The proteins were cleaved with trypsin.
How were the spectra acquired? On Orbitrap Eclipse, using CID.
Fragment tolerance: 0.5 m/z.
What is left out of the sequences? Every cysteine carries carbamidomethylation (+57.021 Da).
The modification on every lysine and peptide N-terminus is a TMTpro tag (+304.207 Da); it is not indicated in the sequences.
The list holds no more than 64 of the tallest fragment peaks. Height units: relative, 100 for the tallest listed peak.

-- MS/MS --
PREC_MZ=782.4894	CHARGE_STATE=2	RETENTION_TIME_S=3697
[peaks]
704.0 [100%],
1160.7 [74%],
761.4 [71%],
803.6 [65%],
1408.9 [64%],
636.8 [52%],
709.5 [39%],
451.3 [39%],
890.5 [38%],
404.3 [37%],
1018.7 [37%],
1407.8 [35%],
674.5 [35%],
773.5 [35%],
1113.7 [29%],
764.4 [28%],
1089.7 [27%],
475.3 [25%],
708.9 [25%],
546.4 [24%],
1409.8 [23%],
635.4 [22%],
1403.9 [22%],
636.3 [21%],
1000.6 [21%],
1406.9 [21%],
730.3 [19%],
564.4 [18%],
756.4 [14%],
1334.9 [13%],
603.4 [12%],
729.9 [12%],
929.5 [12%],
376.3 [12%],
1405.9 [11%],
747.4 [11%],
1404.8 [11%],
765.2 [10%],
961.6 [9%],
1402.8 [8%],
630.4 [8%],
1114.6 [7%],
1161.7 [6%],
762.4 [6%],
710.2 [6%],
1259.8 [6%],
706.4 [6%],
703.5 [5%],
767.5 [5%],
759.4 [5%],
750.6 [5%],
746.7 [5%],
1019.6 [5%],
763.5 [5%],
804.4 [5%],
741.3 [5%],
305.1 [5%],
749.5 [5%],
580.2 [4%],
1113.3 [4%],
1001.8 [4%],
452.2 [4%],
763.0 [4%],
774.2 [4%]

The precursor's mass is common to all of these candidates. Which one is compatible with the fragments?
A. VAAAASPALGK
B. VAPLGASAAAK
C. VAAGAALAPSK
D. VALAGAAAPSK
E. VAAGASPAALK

Best fit: E

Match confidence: firm
Ions assigned: 1160.7 y10; 761.4 b6; 803.6 y5; 451.3 y1; 890.5 y6; 404.3 b1; 1018.7 y8; 674.5 b5; 773.5 precursor-H2O 2+; 1113.7 b10; 1089.7 y9; 475.3 b2; 546.4 b3; 635.4 y3; 1000.6 b9; 564.4 y2; 603.4 b4; 929.5 b8; 376.3 a1; 961.6 y7; 1114.6 b10 13C; 1161.7 y10 13C; 762.4 b6 13C; 706.4 y4; 1019.6 y8 13C; 1001.8 b9 13C; 452.2 y1 13C